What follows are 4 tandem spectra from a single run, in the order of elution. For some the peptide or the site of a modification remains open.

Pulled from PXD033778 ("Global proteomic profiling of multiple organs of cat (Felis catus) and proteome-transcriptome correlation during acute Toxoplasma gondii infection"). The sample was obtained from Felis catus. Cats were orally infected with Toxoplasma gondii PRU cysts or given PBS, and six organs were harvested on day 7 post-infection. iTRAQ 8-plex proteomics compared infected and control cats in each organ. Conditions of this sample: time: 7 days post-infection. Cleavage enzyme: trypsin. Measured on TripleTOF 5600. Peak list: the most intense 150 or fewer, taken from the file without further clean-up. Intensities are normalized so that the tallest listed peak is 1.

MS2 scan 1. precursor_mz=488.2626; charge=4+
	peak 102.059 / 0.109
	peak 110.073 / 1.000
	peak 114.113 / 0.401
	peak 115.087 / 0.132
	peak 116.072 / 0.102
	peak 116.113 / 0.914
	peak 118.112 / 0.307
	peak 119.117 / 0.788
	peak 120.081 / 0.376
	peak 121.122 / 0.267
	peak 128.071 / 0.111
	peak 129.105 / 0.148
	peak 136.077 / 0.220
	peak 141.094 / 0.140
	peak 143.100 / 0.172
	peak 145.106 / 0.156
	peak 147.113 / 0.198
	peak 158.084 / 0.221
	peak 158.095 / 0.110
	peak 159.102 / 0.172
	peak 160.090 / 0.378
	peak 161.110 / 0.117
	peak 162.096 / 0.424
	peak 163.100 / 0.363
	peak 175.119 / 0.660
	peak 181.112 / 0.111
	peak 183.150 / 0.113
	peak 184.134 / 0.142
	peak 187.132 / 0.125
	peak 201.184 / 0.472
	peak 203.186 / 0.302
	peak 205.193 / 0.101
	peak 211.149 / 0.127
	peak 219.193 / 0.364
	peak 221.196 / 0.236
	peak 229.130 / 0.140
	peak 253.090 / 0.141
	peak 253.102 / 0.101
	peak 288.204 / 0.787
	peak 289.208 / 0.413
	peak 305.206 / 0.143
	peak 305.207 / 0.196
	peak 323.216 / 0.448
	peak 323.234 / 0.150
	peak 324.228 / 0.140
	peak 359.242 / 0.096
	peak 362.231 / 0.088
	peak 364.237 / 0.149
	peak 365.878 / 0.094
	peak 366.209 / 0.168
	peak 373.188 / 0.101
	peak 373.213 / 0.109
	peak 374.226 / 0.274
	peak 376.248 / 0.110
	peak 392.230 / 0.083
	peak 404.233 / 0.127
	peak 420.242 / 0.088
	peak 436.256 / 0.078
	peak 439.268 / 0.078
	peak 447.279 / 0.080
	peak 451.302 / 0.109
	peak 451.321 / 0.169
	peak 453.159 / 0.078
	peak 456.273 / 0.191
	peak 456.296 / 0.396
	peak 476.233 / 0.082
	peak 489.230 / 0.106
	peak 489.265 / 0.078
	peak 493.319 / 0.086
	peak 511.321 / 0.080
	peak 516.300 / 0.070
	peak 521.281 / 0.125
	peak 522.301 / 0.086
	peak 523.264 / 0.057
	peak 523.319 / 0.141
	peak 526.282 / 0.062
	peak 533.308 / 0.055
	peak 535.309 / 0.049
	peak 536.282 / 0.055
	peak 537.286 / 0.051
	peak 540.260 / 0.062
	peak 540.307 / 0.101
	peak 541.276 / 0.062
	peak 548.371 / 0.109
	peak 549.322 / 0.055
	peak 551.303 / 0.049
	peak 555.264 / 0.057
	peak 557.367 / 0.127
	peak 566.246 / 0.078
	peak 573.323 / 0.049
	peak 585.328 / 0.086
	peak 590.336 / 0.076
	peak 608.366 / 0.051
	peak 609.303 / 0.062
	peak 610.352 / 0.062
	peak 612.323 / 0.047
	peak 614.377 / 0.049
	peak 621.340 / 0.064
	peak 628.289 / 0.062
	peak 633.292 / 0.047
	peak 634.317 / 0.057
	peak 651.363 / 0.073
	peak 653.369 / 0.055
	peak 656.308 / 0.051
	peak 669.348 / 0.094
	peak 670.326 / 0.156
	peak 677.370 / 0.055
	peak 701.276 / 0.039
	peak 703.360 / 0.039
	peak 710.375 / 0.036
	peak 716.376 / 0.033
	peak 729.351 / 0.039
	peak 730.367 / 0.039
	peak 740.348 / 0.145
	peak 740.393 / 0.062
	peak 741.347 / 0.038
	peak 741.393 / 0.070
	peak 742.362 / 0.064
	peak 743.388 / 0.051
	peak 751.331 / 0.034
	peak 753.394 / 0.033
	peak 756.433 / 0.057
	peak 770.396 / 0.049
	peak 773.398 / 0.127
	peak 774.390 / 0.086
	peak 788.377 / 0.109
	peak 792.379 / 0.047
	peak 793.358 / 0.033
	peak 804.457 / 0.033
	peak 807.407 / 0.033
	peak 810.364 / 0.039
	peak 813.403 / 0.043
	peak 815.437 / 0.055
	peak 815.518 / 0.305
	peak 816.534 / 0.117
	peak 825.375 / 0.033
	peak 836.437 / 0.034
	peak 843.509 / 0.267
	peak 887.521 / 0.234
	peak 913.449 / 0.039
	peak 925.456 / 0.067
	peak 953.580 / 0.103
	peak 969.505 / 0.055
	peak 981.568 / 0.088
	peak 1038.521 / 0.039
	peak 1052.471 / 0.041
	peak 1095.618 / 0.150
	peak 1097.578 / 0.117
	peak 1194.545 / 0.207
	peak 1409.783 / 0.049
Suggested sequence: unassigned

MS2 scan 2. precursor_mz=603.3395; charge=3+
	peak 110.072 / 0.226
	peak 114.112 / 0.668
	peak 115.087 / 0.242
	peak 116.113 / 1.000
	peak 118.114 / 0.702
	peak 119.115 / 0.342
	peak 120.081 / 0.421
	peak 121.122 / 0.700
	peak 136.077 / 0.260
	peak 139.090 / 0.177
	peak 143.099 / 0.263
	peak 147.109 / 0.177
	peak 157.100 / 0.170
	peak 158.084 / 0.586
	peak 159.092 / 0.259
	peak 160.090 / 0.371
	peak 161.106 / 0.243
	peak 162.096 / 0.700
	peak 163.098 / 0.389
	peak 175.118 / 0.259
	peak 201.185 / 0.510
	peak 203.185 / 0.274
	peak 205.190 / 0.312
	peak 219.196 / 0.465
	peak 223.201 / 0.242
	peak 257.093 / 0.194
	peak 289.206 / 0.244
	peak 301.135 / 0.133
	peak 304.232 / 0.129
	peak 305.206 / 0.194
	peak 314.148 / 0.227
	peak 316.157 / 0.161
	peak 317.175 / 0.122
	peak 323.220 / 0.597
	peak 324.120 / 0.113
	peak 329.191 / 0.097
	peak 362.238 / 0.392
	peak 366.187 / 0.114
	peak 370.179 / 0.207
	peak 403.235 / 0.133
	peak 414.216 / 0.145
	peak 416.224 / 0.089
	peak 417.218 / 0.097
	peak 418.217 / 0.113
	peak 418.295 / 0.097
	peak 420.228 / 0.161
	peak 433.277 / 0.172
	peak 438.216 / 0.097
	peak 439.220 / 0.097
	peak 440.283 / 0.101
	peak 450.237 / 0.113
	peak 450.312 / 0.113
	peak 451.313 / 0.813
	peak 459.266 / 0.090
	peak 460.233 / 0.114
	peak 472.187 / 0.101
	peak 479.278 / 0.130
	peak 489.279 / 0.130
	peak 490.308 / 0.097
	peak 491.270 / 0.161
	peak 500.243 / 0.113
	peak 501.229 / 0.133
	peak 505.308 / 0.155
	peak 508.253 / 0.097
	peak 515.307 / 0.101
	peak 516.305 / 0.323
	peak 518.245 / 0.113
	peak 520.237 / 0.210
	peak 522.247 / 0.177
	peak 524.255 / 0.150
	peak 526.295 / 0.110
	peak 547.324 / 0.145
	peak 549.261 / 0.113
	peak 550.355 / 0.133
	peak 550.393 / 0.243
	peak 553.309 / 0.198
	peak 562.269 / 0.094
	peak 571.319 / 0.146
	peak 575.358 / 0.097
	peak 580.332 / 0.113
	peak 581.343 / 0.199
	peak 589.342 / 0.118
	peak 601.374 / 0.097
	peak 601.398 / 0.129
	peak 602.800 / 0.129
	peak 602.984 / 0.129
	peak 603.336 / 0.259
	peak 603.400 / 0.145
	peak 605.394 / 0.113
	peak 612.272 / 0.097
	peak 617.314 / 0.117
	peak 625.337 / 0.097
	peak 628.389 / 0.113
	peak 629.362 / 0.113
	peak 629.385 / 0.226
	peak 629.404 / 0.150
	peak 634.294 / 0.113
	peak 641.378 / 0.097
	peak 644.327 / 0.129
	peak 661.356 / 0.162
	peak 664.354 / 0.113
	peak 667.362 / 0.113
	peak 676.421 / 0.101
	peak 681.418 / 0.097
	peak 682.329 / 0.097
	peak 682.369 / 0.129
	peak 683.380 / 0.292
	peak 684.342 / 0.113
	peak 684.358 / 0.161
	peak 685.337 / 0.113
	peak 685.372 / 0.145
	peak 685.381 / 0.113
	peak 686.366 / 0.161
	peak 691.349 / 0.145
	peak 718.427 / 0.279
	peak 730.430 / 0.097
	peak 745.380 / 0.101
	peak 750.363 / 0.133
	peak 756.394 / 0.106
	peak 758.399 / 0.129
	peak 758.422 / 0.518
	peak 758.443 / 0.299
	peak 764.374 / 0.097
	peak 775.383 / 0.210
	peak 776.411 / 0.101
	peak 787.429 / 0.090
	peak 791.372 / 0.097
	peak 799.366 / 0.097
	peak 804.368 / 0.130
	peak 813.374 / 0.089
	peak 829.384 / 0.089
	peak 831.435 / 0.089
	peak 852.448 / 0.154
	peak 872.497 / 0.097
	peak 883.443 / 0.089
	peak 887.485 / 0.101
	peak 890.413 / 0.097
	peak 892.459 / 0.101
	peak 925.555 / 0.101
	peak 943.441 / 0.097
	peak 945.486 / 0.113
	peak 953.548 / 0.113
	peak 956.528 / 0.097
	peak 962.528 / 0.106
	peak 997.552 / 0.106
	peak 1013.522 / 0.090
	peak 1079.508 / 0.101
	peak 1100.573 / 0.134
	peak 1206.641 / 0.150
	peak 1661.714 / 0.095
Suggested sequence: unassigned

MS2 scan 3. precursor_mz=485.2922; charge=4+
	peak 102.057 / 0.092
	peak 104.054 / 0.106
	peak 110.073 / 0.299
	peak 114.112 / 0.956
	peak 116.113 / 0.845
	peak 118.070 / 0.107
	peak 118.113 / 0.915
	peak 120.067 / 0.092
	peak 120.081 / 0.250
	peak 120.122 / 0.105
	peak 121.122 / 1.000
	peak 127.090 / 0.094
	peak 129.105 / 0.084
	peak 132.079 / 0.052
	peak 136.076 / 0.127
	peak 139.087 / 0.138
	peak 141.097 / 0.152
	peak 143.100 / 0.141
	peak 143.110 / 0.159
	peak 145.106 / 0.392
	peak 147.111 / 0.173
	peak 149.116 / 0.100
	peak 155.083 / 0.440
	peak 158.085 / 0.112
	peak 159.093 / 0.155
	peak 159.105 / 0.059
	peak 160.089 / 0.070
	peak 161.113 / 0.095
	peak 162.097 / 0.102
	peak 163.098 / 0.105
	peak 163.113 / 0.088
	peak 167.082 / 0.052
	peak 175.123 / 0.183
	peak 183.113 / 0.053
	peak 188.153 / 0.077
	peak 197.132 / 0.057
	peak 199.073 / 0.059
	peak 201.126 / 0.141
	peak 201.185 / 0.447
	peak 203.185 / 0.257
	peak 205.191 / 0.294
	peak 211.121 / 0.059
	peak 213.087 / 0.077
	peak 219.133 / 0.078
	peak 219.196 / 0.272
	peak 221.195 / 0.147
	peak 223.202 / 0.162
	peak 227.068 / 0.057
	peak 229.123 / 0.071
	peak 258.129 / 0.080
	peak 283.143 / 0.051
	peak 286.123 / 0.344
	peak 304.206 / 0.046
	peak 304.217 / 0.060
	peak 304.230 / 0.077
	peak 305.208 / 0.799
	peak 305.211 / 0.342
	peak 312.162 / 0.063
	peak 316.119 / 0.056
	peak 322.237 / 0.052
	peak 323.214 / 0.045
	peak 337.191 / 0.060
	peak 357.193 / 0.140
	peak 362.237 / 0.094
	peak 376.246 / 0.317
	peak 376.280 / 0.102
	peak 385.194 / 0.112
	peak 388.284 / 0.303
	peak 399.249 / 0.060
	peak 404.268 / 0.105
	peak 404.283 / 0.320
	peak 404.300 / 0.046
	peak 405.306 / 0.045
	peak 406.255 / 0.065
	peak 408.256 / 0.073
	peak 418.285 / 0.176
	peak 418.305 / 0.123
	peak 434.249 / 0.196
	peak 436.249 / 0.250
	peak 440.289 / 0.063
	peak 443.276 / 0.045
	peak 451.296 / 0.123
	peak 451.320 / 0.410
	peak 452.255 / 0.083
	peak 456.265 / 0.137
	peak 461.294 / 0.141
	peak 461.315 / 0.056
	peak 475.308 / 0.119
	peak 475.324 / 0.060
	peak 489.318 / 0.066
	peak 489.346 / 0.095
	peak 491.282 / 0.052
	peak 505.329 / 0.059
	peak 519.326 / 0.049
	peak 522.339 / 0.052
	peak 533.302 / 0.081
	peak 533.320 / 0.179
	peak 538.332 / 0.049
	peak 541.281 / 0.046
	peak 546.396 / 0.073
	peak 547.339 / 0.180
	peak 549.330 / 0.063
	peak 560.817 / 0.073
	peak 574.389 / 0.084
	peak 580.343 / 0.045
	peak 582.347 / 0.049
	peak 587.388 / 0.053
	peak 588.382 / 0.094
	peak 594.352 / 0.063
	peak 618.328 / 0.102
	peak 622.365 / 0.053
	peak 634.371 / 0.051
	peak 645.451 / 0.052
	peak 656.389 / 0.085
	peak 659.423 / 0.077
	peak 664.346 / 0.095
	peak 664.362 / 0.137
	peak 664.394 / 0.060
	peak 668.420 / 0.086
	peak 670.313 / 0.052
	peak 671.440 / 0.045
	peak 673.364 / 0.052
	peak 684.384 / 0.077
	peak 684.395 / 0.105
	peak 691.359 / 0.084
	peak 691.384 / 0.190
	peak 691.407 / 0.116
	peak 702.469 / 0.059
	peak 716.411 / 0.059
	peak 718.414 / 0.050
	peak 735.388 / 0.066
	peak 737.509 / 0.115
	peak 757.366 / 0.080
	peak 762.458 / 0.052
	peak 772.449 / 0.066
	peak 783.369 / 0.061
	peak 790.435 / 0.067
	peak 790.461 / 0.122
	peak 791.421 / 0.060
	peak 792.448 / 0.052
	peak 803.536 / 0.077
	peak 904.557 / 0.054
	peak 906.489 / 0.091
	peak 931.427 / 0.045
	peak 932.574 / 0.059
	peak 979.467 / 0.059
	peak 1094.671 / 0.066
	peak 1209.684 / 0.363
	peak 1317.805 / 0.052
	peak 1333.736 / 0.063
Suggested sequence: unidentified

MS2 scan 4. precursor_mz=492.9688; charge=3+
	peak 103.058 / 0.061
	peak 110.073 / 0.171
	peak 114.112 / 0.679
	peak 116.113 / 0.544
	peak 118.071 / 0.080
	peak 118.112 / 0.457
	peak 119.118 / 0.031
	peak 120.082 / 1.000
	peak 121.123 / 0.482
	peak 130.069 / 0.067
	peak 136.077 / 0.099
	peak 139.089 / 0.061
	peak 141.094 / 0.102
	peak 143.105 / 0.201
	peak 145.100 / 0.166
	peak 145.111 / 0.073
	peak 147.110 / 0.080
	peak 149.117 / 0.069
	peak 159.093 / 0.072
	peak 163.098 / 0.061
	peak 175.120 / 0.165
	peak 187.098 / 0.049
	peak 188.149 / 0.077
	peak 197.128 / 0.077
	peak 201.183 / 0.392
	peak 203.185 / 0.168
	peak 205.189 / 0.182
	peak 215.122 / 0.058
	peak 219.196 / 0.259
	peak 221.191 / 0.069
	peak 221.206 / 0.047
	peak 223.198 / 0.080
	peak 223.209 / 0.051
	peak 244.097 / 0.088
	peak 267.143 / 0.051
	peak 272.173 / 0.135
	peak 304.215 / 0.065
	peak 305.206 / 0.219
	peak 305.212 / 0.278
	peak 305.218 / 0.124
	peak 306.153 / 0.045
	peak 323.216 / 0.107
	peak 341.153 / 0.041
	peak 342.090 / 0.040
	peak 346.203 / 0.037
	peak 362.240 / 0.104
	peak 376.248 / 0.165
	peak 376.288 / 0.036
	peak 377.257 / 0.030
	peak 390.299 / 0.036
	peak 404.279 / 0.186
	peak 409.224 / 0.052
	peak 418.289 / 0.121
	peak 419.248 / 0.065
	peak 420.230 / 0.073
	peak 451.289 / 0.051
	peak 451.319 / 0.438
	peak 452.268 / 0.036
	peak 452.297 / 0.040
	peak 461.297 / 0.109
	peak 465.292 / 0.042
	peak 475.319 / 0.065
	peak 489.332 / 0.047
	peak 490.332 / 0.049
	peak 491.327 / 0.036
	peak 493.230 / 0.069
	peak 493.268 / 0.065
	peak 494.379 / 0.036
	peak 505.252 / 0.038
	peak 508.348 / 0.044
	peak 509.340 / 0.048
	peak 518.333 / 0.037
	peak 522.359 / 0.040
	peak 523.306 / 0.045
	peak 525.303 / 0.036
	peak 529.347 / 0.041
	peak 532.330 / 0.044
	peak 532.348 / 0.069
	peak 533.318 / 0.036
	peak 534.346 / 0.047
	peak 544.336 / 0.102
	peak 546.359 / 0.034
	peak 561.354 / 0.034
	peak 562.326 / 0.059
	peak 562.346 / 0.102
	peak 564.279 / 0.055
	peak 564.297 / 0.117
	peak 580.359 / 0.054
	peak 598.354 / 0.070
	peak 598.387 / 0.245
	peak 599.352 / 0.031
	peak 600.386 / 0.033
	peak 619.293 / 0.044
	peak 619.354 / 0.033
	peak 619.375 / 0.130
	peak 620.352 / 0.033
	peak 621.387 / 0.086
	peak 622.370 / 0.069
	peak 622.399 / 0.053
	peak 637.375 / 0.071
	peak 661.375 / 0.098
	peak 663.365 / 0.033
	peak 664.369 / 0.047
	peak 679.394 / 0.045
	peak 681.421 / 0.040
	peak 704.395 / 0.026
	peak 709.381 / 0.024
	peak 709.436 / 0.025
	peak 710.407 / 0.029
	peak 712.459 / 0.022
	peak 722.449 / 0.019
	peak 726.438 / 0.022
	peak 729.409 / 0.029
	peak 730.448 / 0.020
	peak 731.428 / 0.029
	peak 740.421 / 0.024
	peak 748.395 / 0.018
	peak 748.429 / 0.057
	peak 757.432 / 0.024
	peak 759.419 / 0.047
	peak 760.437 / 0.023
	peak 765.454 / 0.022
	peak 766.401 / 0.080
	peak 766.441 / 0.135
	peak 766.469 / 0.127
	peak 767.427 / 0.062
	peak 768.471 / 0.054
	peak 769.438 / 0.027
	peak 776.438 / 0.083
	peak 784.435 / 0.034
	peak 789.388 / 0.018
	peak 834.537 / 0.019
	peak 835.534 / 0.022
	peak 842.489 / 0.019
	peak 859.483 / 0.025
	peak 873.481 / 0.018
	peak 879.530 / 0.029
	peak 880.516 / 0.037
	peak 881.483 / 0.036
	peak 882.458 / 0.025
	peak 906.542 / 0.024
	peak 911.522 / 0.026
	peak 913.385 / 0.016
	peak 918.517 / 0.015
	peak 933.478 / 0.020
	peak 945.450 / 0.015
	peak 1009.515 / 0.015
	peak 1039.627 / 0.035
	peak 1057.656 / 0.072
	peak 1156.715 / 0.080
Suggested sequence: [+304.2054]-VGTFGIFK[+304.2054] 85%; or something else 15%
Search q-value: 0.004
Species: Felis catus
Assignments:
451.319	y1
598.387	y2
404.279	b1
461.297	b2
562.346	b3
766.441	b5
879.530	b6
544.336	b3-H2O
748.429	b5-H2O
376.288	a1
534.346	a3
305.212	intact tag
114.112	reporter
116.113	reporter
118.112	reporter
119.118	reporter